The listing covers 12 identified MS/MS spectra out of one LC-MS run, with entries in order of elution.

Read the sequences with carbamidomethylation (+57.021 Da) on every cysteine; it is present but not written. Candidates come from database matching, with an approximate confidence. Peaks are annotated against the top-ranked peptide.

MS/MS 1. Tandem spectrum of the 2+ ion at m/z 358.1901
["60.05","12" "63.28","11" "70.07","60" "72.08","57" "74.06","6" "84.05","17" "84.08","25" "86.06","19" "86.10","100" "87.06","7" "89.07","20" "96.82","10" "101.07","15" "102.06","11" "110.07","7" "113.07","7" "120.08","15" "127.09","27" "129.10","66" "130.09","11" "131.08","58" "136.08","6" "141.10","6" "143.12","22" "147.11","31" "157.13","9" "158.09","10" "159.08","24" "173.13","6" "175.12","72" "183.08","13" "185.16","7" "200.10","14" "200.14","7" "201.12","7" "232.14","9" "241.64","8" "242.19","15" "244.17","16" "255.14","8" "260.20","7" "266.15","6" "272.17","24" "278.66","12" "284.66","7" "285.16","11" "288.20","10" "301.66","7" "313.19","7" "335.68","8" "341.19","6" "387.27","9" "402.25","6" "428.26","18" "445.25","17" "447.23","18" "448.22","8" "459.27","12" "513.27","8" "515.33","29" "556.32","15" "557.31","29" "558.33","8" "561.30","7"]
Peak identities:
ion	m/z
y1	175.12
y2	272.17
y4	428.26
y5	557.31
b2	159.08
y1-NH3	158.09
y2-NH3	255.14
a1	60.05
a2	131.08
P immonium	70.07
V immonium	72.08
E-H2O immonium	84.05
E immonium	102.06
Assignment: SAEGVPR
Probability: 85%
Residues the ladder does not order: S1-A2, G4-V5

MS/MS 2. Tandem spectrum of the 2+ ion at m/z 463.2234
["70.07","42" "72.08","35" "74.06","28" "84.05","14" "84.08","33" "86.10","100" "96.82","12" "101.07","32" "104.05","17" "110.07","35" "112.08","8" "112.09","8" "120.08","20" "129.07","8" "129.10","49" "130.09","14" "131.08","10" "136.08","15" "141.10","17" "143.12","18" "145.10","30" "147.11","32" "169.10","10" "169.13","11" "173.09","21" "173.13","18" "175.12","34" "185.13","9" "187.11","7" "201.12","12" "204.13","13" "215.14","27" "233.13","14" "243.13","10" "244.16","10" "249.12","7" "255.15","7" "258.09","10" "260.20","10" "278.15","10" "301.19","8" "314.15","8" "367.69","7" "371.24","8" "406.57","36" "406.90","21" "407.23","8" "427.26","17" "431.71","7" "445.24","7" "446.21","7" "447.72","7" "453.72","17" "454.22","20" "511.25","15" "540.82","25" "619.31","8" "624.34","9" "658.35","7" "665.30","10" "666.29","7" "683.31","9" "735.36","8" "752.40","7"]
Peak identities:
ion	m/z
y1	147.11
y3	407.23
y5	683.31
b2	243.13
y1-H2O	129.10
y1-NH3	130.09
y5-CH4SO	619.31
y5-H2O	665.30
y5-NH3	666.29
a2	215.14
parent-H2O(2+)	454.22
E-H2O immonium	84.05
K-NH3 immonium	84.08
L/I immonium	86.10
M immonium	104.05
Assignment: LEM[+15.9949]ELM[+15.9949]K
Probability: 90%
Residues the ladder does not order: L1-E2, M3-E4, L5-M6

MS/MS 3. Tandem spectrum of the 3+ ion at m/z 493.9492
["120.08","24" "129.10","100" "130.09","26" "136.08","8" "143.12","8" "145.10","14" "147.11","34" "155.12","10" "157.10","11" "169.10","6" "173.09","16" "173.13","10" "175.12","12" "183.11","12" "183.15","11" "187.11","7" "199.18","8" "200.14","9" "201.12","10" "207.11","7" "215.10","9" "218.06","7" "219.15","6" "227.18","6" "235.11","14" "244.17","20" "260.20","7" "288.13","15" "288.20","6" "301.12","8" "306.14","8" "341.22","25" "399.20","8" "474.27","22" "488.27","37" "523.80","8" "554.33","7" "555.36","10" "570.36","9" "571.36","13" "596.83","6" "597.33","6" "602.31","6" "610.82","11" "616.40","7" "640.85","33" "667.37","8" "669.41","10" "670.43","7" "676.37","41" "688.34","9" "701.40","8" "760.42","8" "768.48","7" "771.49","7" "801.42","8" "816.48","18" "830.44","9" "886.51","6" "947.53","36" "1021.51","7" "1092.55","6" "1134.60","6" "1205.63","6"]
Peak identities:
ion	m/z
y1	147.11
y2	260.20
y8	947.53
y8(2+)	474.27
y9(2+)	523.80
y10(2+)	597.33
y11(2+)	640.85
y12(2+)	676.37
b2	200.14
b11(2+)	610.82
b12(2+)	667.37
y1-H2O	129.10
y1-NH3	130.09
y6-H2O	669.41
b2-NH3	183.11
b11-NH3(2+)	602.31
parent-NH3(3+)	488.27
ASF-H2O internal	288.13
ASF internal	306.14
PYREAA internal	688.34
F immonium	120.08
Y immonium	136.08
Assignment: KASFVPYREAALK
Probability: 99%
Residues the ladder does not order: P6-A11

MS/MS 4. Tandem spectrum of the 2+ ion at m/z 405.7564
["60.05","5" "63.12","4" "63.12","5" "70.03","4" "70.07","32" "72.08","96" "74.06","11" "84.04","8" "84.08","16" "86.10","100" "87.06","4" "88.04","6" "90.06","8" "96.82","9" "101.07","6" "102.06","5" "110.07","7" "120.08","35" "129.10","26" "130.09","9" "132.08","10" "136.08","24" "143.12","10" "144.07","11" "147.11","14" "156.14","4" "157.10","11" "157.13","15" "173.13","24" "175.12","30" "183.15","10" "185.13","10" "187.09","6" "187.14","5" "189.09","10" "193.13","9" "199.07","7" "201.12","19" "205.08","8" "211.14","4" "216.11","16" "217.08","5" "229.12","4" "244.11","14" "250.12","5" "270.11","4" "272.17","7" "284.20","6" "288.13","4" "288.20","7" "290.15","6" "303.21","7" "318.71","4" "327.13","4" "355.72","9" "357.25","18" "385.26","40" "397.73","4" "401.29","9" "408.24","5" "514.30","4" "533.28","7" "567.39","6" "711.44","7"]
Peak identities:
ion	m/z
y1	147.11
y3	357.25
y5	567.39
y5(2+)	284.20
y7	711.44
b2	157.10
y1-NH3	130.09
y6-H2O(2+)	318.71
a2	129.10
S immonium	60.05
P immonium	70.07
V immonium	72.08
K-NH3 immonium	84.08
L/I immonium	86.10
Assignment: VGSPLPLK
Probability: 98%
Residues the ladder does not order: P4-L5, P6-L7

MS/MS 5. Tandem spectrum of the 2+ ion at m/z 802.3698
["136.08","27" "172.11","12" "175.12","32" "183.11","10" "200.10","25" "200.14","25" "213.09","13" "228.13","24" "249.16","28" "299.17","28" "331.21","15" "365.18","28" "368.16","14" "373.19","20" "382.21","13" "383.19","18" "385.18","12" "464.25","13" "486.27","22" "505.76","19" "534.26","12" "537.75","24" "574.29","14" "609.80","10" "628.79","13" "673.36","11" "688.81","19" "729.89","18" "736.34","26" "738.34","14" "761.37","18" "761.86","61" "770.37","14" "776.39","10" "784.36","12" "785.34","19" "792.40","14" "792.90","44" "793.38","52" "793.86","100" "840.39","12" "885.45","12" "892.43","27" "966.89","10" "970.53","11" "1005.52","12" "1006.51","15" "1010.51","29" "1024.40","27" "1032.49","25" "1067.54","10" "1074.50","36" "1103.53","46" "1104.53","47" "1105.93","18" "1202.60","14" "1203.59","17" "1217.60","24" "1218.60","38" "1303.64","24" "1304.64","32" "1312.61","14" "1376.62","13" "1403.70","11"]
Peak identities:
ion	m/z
y1	175.12
y6	840.39
y8	1074.50
y8(2+)	537.75
y11	1376.62
y11(2+)	688.81
y12(2+)	738.34
b2	228.13
y6-CH4SO	776.39
y11-CH4SO	1312.61
a2	200.14
parent-CH4SO(2+)	770.37
parent-NH3(2+)	793.86
Assignment: QVMGNPHLM[+15.9949]EFER
Probability: 90%
Residues the ladder does not order: M3-N5, P6-H7, L8-E12
Probable co-eluting peptide: VGGGNPDLGVAMASSNR (2+), giving b5 385.18, y5 534.26, y7 736.34, y9 892.43, y10 1005.52, y12 1217.60

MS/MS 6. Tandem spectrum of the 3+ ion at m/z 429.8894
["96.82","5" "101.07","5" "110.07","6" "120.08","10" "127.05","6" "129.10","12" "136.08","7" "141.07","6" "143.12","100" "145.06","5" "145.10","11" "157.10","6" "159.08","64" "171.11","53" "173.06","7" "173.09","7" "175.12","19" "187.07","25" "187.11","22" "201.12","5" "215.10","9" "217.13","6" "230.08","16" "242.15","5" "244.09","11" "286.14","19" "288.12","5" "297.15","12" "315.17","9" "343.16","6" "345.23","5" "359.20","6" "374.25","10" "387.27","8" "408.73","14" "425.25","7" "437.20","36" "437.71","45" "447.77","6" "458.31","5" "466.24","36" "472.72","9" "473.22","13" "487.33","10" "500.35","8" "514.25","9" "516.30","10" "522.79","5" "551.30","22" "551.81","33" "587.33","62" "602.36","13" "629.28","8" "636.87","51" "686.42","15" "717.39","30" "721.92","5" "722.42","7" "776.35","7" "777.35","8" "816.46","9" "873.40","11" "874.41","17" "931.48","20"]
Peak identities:
ion	m/z
y1	175.12
y3	374.25
y4	487.33
y5	602.36
y6	717.39
y6(2+)	359.20
y7	816.46
y7(2+)	408.73
y8	931.48
y8(2+)	466.24
y9(2+)	522.79
y10(2+)	551.30
b2	187.07
b3	244.09
a2	159.08
AGI internal	242.15
GID internal	286.14
Assignment: DAGIDVDDIAKR
Probability: 99%
Residues the ladder does not order: D1-A2, A10-K11

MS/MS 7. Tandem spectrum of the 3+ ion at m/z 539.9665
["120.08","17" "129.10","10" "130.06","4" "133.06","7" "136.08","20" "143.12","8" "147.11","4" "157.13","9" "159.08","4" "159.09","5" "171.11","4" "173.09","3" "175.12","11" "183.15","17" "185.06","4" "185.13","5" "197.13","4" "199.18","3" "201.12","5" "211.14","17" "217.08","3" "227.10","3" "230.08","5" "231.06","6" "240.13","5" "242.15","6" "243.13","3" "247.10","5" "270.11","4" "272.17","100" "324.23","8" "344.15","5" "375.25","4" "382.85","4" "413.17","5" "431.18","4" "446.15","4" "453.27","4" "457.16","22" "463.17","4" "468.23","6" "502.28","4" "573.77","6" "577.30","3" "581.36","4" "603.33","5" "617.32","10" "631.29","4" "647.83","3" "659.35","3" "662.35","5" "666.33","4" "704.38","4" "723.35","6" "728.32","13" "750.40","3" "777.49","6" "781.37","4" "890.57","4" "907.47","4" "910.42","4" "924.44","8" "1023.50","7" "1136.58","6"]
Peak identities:
ion	m/z
y1	175.12
y2	272.17
y6	728.32
y8	924.44
y11(2+)	647.83
y12(2+)	704.38
b2	211.14
b3	324.23
b8	890.57
a2	183.15
PLIE internal	453.27
PEDD internal	457.16
PLIEK internal	581.36
Assignment: LPLIEKPVPEDDPR
Probability: 90%
Residues the ladder does not order: L1-P2, I4-K6, P7-V8, P9-D12

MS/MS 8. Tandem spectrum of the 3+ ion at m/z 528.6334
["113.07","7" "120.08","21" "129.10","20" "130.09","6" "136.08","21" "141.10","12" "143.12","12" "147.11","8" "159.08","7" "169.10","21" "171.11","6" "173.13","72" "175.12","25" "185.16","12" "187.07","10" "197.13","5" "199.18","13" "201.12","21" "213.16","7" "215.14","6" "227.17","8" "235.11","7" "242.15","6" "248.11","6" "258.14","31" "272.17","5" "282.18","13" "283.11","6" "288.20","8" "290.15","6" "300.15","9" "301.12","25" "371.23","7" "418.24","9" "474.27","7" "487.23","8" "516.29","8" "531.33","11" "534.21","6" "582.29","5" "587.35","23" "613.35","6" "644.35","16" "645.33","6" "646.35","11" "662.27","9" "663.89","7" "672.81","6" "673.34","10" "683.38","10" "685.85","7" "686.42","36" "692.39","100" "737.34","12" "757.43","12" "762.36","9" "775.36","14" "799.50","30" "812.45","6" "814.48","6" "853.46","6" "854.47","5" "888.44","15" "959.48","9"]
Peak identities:
ion	m/z
y1	175.12
y4	418.24
y5	531.33
y6	646.35
y12(2+)	613.35
y14(2+)	692.39
b2	201.12
b3	258.14
y14-H2O(2+)	683.38
a2	173.13
DLA internal	300.15
Assignment: SLGTGRPAVVDLATAR
Probability: 90%
Residues the ladder does not order: S1-L2, G5-V10, A13-A15

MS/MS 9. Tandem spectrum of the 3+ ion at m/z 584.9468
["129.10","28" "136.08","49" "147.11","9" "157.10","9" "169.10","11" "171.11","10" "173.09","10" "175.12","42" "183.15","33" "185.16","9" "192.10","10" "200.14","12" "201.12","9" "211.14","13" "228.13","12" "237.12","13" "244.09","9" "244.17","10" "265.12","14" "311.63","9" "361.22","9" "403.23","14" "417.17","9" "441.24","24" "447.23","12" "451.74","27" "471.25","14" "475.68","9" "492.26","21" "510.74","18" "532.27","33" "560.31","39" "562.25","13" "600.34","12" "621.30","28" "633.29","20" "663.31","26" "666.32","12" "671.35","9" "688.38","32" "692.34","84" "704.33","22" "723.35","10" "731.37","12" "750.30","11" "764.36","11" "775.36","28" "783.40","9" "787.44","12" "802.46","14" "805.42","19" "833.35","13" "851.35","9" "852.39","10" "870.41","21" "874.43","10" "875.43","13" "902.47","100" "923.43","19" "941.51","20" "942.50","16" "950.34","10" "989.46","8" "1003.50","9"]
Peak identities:
ion	m/z
y1	175.12
y3	403.23
y4	532.27
y5	663.31
y6	764.36
b6	600.34
b7	731.37
b9	875.43
b10	989.46
b14-H2O(2+)	723.35
Assignment: KLDVSGMSGNTMEIDR
Probability: 99%
Residues the ladder does not order: K1-G6, S8-G9, I14-D15
Probable co-eluting peptide: YTQDNQTPIAEMSVR (3+), giving b2 265.12, y3 361.22, y4 492.26, y5 621.30, y6 692.34, b6 750.30, y7 805.42, b7 851.35, y8 902.47

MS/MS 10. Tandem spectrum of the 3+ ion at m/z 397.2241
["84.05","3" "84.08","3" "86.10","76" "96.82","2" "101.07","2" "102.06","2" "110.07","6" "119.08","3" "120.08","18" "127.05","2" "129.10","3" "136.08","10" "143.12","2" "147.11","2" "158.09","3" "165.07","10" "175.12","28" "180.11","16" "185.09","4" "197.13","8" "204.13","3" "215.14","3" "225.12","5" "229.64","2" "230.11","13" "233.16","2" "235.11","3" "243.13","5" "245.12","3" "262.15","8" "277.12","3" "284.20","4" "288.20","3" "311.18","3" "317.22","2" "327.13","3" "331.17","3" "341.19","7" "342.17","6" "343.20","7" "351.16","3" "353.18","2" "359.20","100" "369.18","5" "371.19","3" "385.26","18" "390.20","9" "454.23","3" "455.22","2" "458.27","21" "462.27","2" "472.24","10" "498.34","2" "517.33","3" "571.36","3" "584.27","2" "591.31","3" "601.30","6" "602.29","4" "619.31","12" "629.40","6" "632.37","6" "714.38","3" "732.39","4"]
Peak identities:
ion	m/z
y1	175.12
y2	262.15
y3	359.20
y3(2+)	180.11
y4	458.27
y4(2+)	229.64
y5	571.36
b2	230.11
b3	343.20
b4	472.24
b5	619.31
b6	732.39
y1-NH3	158.09
y2-NH3	245.12
y3-H2O	341.19
y3-NH3	342.17
b4-H2O	454.23
b5-H2O	601.30
b6-H2O	714.38
a5	591.31
PS internal	185.09
VP internal	197.13
LE-CO internal	215.14
LE-H2O internal	225.12
LE internal	243.13
EF internal	277.12
QLE-H2O internal	353.18
QLE internal	371.19
LEF internal	390.20
E-H2O immonium	84.05
L/I immonium	86.10
Q immonium	101.07
E immonium	102.06
F immonium	120.08
Assignment: TQLEFIVPSR
Probability: 99%
Residues the ladder does not order: T1-Q2

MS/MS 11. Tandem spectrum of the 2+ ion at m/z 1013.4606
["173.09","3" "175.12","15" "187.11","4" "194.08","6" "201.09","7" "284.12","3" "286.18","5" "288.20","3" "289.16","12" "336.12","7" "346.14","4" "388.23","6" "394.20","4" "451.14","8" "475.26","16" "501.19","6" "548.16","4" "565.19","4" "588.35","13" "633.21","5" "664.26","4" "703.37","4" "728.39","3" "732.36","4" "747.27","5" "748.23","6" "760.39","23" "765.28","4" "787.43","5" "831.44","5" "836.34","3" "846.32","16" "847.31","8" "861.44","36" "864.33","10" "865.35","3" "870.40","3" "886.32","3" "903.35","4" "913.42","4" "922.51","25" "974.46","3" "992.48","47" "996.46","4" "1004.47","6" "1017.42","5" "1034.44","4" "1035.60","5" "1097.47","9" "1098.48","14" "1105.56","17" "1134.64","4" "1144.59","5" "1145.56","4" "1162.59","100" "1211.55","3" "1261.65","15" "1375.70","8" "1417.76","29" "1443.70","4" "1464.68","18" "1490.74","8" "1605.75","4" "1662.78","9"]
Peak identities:
ion	m/z
y1	175.12
y2	289.16
y3	388.23
y4	475.26
y5	588.35
y6	703.37
y7	760.39
y8	861.44
y9	992.48
y10	1105.56
y11	1162.59
y12	1261.65
y13	1375.70
y14	1490.74
y15	1605.75
y16	1662.78
y17(2+)	913.42
b2	201.09
b8	864.33
b10	1034.44
y11-H2O	1144.59
y11-NH3	1145.56
b3-H2O	346.14
b6-H2O	633.21
b8-H2O	846.32
b8-NH3	847.31
b9-H2O	903.35
b10-NH3	1017.42
a2	173.09
a8	836.34
SV internal	187.11
YGD internal	336.12
YGDD internal	451.14
Assignment: EAYGDDNVGLMTGDLSVNR
Probability: 99%
Residues the ladder does not order: E1-A2

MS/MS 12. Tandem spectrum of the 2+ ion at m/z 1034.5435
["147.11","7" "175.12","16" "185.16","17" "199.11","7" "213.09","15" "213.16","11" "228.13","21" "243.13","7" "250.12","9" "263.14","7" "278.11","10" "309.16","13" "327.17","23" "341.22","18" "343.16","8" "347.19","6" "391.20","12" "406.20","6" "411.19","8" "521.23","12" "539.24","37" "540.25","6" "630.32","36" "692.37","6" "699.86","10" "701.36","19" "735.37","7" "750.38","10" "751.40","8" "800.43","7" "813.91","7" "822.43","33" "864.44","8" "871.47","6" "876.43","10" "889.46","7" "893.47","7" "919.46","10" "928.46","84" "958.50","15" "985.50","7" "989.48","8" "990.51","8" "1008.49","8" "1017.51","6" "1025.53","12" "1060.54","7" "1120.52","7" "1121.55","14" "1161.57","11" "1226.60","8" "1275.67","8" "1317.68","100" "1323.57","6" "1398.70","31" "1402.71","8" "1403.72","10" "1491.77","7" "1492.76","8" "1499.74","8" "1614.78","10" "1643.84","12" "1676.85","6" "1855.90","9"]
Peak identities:
ion	m/z
y1	147.11
y3	347.19
y5	630.32
y6	701.36
y7	800.43
y8	871.47
y9	958.50
y10	1121.55
y12	1317.68
y15	1643.84
y15(2+)	822.43
y17(2+)	928.46
b2	213.16
b7	751.40
y15-NH3(2+)	813.91
y17-H2O(2+)	919.46
a2	185.16
parent-H2O(2+)	1025.53
PT internal	199.11
PD internal	213.09
VY internal	263.14
PTQ-H2O internal	309.16
PTQ internal	327.17
PDPT internal	411.19
PDPTQ internal	539.24
Assignment: VIPDPTQPVYSAVAPWAEK
Probability: 99%
Residues the ladder does not order: V1-I2, P3-D4, P5-Q7, P8-V9, P15-W16, A17-E18

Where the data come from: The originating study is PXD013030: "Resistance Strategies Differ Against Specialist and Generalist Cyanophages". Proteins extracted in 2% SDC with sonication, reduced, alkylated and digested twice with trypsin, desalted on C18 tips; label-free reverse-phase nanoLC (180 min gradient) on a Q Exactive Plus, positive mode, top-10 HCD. Recorded for this sample: organism: Synechococcus; treatment: cyanophage infection. The peptides result from digestion with trypsin. How were the ions fragmented? By HCD.